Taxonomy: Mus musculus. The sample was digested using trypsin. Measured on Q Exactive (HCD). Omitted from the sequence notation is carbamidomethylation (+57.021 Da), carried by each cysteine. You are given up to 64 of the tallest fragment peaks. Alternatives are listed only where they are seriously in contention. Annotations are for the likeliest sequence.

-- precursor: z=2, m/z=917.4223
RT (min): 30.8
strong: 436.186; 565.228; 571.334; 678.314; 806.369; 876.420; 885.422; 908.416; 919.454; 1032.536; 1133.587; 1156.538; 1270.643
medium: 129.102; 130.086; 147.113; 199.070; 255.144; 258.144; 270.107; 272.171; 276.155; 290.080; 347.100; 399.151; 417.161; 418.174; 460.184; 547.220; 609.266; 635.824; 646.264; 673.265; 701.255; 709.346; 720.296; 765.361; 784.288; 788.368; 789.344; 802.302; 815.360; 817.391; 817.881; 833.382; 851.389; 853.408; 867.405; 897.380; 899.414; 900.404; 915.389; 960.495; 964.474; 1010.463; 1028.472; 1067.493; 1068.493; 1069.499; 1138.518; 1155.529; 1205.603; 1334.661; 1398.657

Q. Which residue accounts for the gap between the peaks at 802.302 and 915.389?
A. Gap of 113.087 observed, consistent with residue mass 113.084 for leucine or isoleucine (L/I).

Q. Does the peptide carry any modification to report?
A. Yes, specifically oxidation on M5.

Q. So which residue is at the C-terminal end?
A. Lysine, written K.

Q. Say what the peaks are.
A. 147.11 [y1]; 276.16 [y2]; 436.19 [y3]; 565.23 [y4]; 678.31 [y5]; 806.37 [y6]; 919.45 [y7]; 1032.54 [y8]; 1133.59 [y9]; 1270.64 [y10]; 635.82 [y10 2+]; 709.35 [y11 2+]; 817.39 [y13 2+]; 417.16 [b4]; 701.26 [b6]; 802.30 [b7]; 915.39 [b8]; 1028.47 [b9]; 1156.54 [b10]; 1398.66 [b12]; 129.10 [y1-H2O]; 130.09 [y1-NH3]; 258.14 [y2-H2O]; 418.17 [y3-H2O]; 547.22 [y4-H2O]; 788.37 [y6-H2O]; 789.34 [y6-NH3]; 765.36 [y12-NH3 2+]; 270.11 [b3-H2O]; 399.15 [b4-H2O]; 784.29 [b7-H2O]; 851.39 [b8-CH4SO]; 897.38 [b8-H2O]; 964.47 [b9-CH4SO]; 1010.46 [b9-H2O]; 1138.52 [b10-H2O]; 1334.66 [b12-CH4SO]; 673.27 [a6]; 885.42 [parent-CH4SO 2+]; 908.42 [parent-H2O 2+]; 290.08 [EC internal]

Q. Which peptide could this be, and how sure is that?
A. EASEM[+15.9949]HTLLQLECEK 0.99

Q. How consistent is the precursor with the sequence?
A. m/z (calc) = 917.4215; error = +0.9 ppm.

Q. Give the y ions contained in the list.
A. y1, y2, y3, y4, y5, y6, y7, y8, y9, y10, y11 and y13.

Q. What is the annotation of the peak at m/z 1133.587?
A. The annotation at m/z 1133.587 is y9, which stands for the last 9 residues (TLLQLECEK), charge 1+.

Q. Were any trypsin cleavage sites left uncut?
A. No missed cleavages.